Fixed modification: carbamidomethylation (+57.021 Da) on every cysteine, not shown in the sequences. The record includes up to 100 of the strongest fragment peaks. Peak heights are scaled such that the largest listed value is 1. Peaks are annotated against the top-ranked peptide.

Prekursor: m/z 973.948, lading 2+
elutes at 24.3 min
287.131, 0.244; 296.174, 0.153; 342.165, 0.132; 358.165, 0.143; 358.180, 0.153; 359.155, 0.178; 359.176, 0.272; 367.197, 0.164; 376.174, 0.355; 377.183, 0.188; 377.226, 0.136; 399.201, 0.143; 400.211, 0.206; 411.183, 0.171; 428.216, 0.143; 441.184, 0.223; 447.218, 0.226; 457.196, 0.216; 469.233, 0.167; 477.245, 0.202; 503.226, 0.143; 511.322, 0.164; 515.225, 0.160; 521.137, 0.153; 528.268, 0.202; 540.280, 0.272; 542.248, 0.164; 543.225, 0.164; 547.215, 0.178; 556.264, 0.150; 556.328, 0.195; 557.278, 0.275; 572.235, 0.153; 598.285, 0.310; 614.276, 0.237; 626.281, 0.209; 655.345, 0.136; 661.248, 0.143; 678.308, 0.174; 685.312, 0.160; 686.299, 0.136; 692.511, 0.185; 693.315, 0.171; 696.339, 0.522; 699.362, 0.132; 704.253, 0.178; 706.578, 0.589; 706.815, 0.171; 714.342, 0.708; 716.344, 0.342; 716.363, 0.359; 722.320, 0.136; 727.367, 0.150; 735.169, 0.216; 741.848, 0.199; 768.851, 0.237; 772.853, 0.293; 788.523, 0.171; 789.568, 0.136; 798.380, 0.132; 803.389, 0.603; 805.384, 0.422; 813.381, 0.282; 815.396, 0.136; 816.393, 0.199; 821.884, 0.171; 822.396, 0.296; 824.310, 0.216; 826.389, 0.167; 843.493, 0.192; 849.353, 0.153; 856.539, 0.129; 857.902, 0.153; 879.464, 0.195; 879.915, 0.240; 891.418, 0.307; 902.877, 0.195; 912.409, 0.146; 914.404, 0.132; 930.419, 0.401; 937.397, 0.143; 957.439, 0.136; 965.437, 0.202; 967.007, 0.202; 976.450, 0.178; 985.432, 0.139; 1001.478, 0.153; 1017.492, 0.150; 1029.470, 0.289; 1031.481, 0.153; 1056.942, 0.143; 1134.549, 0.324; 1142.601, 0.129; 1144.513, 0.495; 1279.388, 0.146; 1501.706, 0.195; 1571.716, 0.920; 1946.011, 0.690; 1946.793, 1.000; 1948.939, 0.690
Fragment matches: 447.218 = y6 | 716.363 = y9 +PTA | 803.389 = y10 +S | 1017.492 = y12 +VD | 428.216 = b4 | 556.264 = b5 +Q | 714.342 = b7 +GT | 815.396 = b8 +T | 930.419 = b9 +D | 1029.470 = b10 +V | 1144.513 = b11 +D | 1571.716 = b16 | 287.131 = y4-H2O | 358.165 = y5-H2O | 1501.706 = y17-H2O | 411.183 = b4-NH3 | 696.339 = b7-H2O | 912.409 = b9-H2O | 965.437 = precursor-NH3^2 | 399.201 = internal-VNQG
Putative peptide: VDVNQGTTDVDSPTAAAAGGT
Conf.: 99%
Theoretical neutral mass: 1945.8865 Da
Matched intensity: 27%
Bonds covered: 10 of 20
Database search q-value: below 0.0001

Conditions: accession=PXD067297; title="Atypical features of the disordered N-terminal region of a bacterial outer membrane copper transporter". The sample was sourced from Caulobacter vibrioides NA1000. The sample: strain: NA1000; medium: PYE. Proteins were subjected to digestion with trypsin. Mass spectrometer used: timsTOF Pro.